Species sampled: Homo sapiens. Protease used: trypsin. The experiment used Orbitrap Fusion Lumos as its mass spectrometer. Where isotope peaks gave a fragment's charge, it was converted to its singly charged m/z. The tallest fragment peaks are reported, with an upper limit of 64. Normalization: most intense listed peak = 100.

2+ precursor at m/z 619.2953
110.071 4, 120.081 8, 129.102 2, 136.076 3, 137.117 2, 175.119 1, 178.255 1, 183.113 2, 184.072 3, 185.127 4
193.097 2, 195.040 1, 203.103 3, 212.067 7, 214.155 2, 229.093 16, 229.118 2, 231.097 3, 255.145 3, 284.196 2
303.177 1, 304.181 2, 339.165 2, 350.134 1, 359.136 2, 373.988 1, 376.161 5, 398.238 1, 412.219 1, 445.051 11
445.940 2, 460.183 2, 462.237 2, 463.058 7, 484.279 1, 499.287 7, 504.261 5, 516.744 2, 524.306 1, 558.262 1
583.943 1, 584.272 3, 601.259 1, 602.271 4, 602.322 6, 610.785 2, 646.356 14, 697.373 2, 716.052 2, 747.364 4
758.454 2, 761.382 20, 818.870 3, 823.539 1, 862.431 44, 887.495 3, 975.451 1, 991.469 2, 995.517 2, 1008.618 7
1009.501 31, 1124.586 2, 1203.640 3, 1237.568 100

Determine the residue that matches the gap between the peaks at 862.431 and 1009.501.
The peaks are 147.070 apart, matching phenylalanine (F) with residue mass 147.068.

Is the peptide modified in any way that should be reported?
Yes. Modification entry: a heavy SILAC label on R10.

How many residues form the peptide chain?
10 residues in total.

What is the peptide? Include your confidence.
NNFTDFTNVR(+10.01)
Estimated probability: 99%

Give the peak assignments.
- y1 +R(+10.01), 185.127
- y2 +V, 284.196
- y3 +N, 398.238
- y4 +T, 499.287
- y5 +F, 646.356
- y6 +D, 761.382
- y7 +T, 862.431
- y8 +F, 1009.501
- b2 +NN, 229.093
- b3 +F, 376.161
- b2-17, 212.067
- b3-17, 359.136
- b4-17, 460.183
- precursor-17^2, 610.785
- int FTNV, 462.237
- immonium F, 120.081